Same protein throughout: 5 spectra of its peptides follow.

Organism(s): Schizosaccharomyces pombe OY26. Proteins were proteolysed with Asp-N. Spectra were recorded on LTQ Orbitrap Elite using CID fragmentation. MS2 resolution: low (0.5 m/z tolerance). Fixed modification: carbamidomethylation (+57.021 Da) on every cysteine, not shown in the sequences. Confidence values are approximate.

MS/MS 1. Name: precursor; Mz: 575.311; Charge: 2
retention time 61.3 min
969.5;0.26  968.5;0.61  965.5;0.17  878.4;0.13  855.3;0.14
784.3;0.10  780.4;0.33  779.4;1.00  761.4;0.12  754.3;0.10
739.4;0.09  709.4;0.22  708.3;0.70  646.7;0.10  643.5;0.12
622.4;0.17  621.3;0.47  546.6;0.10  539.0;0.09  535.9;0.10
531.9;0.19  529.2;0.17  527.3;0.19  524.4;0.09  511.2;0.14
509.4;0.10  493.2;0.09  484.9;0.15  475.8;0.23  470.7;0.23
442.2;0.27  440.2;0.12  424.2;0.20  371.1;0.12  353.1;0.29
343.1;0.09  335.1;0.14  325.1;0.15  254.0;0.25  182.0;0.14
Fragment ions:
182.0	y1 +Y
524.4	y4 +KTL
621.3	y5 +P
708.3	y6 +S
779.4	y7 +A
878.4	y8 +V
965.5	y9 +S
531.9	y10(2+) +P
371.1	b4
442.2	b5 +A
529.2	b6 +S
754.3	b8 +PK
855.3	b9 +T
968.5	b10 +L
484.9	b10(2+)
761.4	y7-H2O
254.0	b3-H2O
353.1	b4-H2O
424.2	b5-H2O
511.2	b6-H2O
343.1	a4
622.4	y5 13C
709.4	y6 13C
780.4	y7 13C
969.5	b10 13C
Likeliest peptide: SPSVASPKTLY
P(correct): 0.99
Lower-ranked matches: none

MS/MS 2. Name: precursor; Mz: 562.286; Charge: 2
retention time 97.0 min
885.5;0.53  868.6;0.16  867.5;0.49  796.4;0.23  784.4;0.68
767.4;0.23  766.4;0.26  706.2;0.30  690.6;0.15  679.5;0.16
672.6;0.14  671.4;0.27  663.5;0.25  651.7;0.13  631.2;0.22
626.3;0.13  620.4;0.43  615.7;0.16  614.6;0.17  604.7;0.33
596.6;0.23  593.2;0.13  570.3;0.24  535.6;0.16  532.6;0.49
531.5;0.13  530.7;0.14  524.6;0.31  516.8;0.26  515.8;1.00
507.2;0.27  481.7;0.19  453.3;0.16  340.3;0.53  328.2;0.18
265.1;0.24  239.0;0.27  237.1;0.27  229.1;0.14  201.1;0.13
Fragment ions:
239.0	y2 +YG
340.3	y3 +T
453.3	y4 +I
796.4	y7 +NQT
229.1	b2 +DL
328.2	b3 +V
570.3	b5 +NQ
671.4	b6 +T
784.4	b7 +I
885.5	b8 +T
766.4	b7-H2O
867.5	b8-H2O
201.1	a2
868.6	b8-H2O 13C
Likeliest peptide: DLVNQTITYG
P(correct): 0.99
Lower-ranked matches: none

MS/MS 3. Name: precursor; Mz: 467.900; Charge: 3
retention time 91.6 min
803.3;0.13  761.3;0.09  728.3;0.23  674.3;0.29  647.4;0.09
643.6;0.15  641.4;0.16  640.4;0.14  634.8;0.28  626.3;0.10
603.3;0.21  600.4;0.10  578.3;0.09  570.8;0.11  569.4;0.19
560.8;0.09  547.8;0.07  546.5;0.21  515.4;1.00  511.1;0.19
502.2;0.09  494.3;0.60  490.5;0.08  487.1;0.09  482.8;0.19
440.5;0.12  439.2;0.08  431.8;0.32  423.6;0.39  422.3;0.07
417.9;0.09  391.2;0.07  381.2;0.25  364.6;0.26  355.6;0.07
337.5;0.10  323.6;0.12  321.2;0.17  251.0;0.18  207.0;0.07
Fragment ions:
381.2	y3 +HQP
494.3	y4 +I
641.4	y5 +F
321.2	y5(2+)
728.3	y6 +S
364.6	y6(2+)
578.3	y10(2+)
603.3	b5
674.3	b6 +A
761.3	b7 +S
511.1	b9(2+) +FI
391.2	y7-H2O(2+)
502.2	b9-H2O(2+)
570.8	b10-H2O(2+)
634.8	b11-H2O(2+) or y11-H2O(2+)
Likeliest peptide: DMKDIASFIHQP
P(correct): 0.99
Lower-ranked matches: none

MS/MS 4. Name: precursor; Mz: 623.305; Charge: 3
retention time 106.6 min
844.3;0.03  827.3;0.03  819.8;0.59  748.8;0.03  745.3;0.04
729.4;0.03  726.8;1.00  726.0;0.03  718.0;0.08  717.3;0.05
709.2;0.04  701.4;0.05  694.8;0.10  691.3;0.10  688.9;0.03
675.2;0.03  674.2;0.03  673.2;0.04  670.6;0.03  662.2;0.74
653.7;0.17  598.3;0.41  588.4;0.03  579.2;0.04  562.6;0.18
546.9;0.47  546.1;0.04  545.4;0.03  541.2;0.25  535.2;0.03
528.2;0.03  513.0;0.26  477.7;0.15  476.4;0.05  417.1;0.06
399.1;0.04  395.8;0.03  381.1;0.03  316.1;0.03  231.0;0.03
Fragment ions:
476.4	y4
477.7	y7(2+) +YWK
513.0	y8(2+) +A
562.6	y9(2+) +V
598.3	y10(2+) +A
662.2	y11(2+) +Q
726.8	y12(2+) +E
819.8	y13(2+) +W
546.9	y13(3+)
231.0	b2 +DD
417.1	b3 +W
546.1	b4 +E
745.3	b6 +QA
844.3	b7 +V
653.7	y11-NH3(2+)
528.2	b4-H2O
Likeliest peptide: DDWEQAVAYWKTLRS
P(correct): 0.99
Lower-ranked matches: none

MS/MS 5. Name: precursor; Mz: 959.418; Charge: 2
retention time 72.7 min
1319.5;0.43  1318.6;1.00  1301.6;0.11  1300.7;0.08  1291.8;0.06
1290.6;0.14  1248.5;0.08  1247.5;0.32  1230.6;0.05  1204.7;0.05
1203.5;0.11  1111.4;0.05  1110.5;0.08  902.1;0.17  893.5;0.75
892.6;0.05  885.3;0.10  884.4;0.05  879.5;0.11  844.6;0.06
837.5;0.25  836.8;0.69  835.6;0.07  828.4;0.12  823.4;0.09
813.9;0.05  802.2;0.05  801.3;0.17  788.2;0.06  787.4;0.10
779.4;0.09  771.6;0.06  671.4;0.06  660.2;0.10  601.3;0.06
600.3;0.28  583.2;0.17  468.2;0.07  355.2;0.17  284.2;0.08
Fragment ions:
600.3	y5
671.4	y6 +A
771.6	y14(2+)
902.1	y16(2+) +NF
1110.5	b10
1247.5	b11 +H
1318.6	b12 +A
801.3	b14(2+) +PW
836.8	b15(2+) +A
893.5	b16(2+) +L
583.2	y5-NH3
1230.6	b11-NH3
1300.7	b12-H2O
1301.6	b12-NH3
1290.6	a12
601.3	y5 13C
1111.4	b10 13C
1248.5	b11 13C
1319.5	b12 13C
Likeliest peptide: DNFGCGSSREHAPWALN
P(correct): 0.99
Lower-ranked matches: none

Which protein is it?
3-isopropylmalate dehydratase (leu2, O14289).

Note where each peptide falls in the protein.
SPSVASPKTLY (2-12), DMKDIASFIHQP (78-89), DDWEQAVAYWKTLRS (265-279), DNFGCGSSREHAPWALN (611-627), DLVNQTITYG (678-687).

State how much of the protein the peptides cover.
9% of the sequence (65 out of 758 residues).